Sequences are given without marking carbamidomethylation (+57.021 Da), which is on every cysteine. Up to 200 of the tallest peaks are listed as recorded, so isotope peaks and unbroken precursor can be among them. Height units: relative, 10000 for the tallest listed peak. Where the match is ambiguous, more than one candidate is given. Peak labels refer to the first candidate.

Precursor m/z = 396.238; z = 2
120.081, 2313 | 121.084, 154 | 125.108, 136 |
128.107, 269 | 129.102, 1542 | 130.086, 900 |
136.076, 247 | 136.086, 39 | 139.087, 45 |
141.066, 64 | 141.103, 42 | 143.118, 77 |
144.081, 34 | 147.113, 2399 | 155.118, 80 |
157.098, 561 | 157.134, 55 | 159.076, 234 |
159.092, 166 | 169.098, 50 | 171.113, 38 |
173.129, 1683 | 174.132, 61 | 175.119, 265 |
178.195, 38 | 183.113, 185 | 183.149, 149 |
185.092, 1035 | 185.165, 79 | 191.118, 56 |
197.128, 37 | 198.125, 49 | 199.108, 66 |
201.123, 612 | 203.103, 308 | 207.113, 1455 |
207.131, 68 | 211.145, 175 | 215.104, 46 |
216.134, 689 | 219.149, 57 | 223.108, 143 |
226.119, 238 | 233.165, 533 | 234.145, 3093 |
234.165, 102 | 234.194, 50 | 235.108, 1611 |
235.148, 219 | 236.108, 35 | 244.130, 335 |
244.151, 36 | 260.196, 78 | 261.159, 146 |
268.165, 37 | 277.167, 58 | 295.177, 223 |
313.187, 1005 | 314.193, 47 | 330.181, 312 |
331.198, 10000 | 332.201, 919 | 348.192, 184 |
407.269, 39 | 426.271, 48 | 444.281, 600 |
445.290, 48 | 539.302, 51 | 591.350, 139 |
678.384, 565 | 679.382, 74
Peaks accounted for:
147.113  y1
234.145  y2
331.198  y3
444.281  y4
591.350  y5
678.384  y6
201.123  b2
348.192  b3
129.102  y1-H2O
130.086  y1-NH3
216.134  y2-H2O
313.187  y3-H2O
426.271  y4-H2O
183.113  b2-H2O
330.181  b3-H2O
173.129  a2
157.098  int PS-CO
183.149  int IP-CO
185.092  int PS
207.113  int SF-CO
211.145  int IP
233.165  int FI-CO
235.108  int SF
261.159  int FI
120.081  immonium F
121.084  immonium F iso1
174.132  a2 iso1
314.193  y3-H2O iso1
332.201  y3 iso1
679.382  y6 iso1
Rank 1: ISFIPSK (99%)
Formula: C38H62N8O10 | Share of listed intensity explained: 88% | Protein match: SPFH domain-containing protein (TDE_2485, Q73JS5)

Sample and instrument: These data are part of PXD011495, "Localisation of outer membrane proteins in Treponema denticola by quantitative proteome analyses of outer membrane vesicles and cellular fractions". Material from Treponema denticola ATCC 35405 was analysed. Conditions of this sample: strain: ATCC 35405. Protease: trypsin. Instrument: Q Exactive, HCD.